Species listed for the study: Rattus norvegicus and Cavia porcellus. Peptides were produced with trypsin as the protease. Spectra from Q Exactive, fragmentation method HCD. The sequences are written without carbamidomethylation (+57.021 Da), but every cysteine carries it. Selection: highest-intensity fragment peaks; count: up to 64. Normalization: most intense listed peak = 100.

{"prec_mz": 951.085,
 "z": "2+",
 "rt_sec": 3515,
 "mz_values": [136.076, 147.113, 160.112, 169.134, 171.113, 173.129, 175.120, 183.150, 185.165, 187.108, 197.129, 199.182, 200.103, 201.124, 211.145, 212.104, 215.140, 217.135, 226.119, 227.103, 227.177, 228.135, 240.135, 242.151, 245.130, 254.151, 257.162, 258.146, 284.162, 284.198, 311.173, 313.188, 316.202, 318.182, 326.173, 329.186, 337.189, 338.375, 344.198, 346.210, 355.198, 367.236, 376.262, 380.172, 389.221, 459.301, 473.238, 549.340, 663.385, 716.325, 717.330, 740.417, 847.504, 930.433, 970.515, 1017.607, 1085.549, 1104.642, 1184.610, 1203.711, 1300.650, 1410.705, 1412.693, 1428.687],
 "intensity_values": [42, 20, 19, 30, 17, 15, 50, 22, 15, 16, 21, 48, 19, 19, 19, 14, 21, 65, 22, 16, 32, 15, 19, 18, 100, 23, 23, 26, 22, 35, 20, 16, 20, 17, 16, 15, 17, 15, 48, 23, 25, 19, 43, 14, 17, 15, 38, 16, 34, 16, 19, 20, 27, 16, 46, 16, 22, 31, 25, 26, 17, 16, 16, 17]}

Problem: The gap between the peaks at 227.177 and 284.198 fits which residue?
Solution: Gap: 57.021 | Match: glycine (G) | Residue mass: 57.021

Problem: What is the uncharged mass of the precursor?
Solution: 1900.155 Da = 2 × (m/z − 1.00728).

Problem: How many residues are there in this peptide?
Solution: It has 19 residues.

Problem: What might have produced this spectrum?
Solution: LIGLTTVVSAVALGFLAQK
Chance of being right: 0.99

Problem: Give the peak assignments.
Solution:
  147.113 y1
  199.182 a2
  227.177 b2
  242.151 AVA internal
  257.162 y2-H2O
  258.146 y2-NH3
  284.198 b3
  313.188 LAQ internal
  318.182 LGF internal
  329.186 y3-NH3
  346.210 y3
  389.221 ALGF internal
  663.385 y6
  847.504 y8
  1017.607 y10
  1104.642 y11
  1203.711 y12

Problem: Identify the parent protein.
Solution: Amine oxidase (MAOB, H0UV57, Cavia porcellus), residues 495 to 513.

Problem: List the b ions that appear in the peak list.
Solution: b2 and b3.